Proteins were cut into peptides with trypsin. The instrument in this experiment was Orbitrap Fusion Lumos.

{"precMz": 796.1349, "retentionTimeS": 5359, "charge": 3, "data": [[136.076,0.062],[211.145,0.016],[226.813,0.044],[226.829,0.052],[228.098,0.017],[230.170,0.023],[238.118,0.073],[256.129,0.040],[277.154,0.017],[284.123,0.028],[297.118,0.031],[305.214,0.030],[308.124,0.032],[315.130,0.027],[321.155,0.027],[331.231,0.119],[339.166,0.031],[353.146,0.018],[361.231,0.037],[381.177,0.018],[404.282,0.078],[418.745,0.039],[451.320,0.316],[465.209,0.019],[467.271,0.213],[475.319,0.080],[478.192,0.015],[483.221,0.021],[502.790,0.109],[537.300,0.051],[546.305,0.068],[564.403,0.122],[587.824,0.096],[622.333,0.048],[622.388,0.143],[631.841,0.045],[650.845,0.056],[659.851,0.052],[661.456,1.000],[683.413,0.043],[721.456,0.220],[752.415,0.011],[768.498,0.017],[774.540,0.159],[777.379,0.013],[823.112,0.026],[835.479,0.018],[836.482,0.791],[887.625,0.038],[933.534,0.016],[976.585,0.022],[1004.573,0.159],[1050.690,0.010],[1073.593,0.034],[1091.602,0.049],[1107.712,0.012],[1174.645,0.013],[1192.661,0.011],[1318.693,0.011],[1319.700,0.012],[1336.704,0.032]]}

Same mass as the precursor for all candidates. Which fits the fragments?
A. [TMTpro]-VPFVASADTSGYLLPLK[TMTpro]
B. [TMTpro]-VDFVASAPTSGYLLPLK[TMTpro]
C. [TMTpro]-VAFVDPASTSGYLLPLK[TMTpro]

C fits best. The b and y ion matches total 13 for A, 13 for B and 18 for C.

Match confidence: confident, 99%
Matched peaks: 136.076 (Y immonium), 211.145 (internal LP), 238.118 (internal PAS-H2O), 256.129 (internal PAS), 277.154 (internal YL), 284.123 (internal DPA), 305.214 (whole tag), 308.124 (internal SGY), 331.231 (y3++), 404.282 (b1), 451.320 (y1), 475.319 (b2), 564.403 (y2), 622.388 (b3), 661.456 (y3), 721.456 (b4), 774.540 (y4), 836.482 (b5), 887.625 (y5), 933.534 (b6), 1004.573 (b7), 1050.690 (y6), 1073.593 (b8-H2O), 1091.602 (b8), 1107.712 (y7), 1174.645 (b9-H2O), 1192.661 (b9), 1318.693 (b11-H2O), 1319.700 (b11-H2O 13C), 1336.704 (b11)